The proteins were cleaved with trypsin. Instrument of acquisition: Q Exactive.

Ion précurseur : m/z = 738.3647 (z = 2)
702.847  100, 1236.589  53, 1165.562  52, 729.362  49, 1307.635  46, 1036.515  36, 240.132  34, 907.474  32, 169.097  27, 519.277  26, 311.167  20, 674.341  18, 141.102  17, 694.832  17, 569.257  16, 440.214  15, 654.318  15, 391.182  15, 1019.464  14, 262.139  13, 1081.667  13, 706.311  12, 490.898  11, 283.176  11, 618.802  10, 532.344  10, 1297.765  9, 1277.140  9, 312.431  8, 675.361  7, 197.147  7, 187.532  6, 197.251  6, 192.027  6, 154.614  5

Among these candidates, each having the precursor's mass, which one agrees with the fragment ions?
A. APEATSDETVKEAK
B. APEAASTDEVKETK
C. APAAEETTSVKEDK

Candidate C: APAAEETTSVKEDK. The number of matched b and y ions is 4 for A, 6 for B and 16 for C.

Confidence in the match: 99%
Peak annotations:
  141.102 a2
  169.097 b2
  240.132 b3
  262.139 y2
  283.176 a4
  311.167 b4
  391.182 y3
  440.214 b5
  519.277 y4
  569.257 b6
  618.802 y11(2+)
  654.318 y12(2+)
  702.847 y13(2+)
  729.362 p-H2O(2+)
  907.474 y8
  1036.515 y9
  1165.562 y10
  1236.589 y11
  1307.635 y12